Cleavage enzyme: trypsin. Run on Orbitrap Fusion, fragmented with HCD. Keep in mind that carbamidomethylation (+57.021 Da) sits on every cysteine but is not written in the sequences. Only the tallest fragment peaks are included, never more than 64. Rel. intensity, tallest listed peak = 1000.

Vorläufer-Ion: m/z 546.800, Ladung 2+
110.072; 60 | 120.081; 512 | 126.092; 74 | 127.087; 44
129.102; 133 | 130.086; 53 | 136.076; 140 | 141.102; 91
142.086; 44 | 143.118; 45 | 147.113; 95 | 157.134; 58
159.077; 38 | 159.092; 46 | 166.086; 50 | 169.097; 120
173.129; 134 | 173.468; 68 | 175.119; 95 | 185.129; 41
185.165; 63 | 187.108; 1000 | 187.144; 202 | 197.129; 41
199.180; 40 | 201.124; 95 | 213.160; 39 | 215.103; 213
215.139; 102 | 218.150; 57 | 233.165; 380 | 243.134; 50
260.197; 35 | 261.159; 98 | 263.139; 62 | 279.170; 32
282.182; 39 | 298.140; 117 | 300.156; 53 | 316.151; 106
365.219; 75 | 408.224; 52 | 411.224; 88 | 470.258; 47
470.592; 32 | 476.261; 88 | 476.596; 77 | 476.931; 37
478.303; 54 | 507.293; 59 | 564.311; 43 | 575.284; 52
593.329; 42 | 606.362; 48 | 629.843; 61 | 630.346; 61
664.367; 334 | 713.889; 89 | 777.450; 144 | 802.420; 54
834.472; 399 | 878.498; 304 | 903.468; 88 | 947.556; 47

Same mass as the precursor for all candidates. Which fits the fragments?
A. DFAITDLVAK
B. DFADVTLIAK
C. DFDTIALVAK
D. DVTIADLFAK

Candidate D: DVTIADLFAK.

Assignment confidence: 0.99
Assigned peaks: 147.113 is y1 | 218.150 is y2 | 365.219 is y3 | 478.303 is y4 | 593.329 is y5 | 664.367 is y6 | 777.450 is y7 | 878.498 is y8 | 215.103 is b2 | 316.151 is b3 | 129.102 is y1-18 | 130.086 is y1-17 | 201.124 is y2-17 | 298.140 is b3-18 | 411.224 is b4-18 | 187.108 is a2 | 157.134 is int(IA-28) | 185.129 is int(IA) | 187.144 is int(TI-28) | 197.129 is int(TI-18) | 215.139 is int(TI) | 233.165 is int(LF-28) | 261.159 is int(LF) | 300.156 is int(IAD) | 120.081 is Imm-F